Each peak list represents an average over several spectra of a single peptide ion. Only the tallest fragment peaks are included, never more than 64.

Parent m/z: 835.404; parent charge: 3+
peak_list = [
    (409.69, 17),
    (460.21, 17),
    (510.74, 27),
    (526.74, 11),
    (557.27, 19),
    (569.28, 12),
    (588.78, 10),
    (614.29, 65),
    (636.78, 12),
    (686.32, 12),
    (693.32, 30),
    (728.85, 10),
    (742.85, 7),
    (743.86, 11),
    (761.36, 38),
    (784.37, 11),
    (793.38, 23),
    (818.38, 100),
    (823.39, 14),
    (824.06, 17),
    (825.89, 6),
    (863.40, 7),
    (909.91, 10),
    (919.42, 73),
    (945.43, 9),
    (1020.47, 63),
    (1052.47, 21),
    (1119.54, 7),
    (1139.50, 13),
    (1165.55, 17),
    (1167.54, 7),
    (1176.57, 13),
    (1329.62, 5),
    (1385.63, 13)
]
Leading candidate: ILDC(cam)IAHGGDIYGVTTGFGGTSHR, 99%
Mods: carbamidomethylation on C4; Formula: C108H166N32O35S; Cleavages seen: 15 of 23; Protein: Phenylalanine/tyrosine ammonia-lyase (PAL1, Q8VXG7); Location: 85-108; Order not fixed by the main ion series: D3-I5, G20-R24
Fragment assignments: 409.69 -> y8++ | 460.21 -> y9++ | 510.74 -> y10++ | 526.74 -> b10++ | 557.27 -> y5 | 588.78 -> y12++ | 614.29 -> y6 | 693.32 -> b13++ | 742.85 -> b14++ | 761.36 -> y7 | 784.37 -> y15++ | 793.38 -> b15++ | 818.38 -> y8 | 823.39 -> b7 | 863.40 -> b17-H2O++ | 909.91 -> y18++ | 919.42 -> y9 | 945.43 -> y19++ | 1020.47 -> y10 | 1052.47 -> b10 | 1119.54 -> y11 | 1139.50 -> y22++ | 1165.55 -> b11 | 1176.57 -> y12 | 1385.63 -> b13

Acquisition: Species: Zea mays. Method used for fragmentation: CID.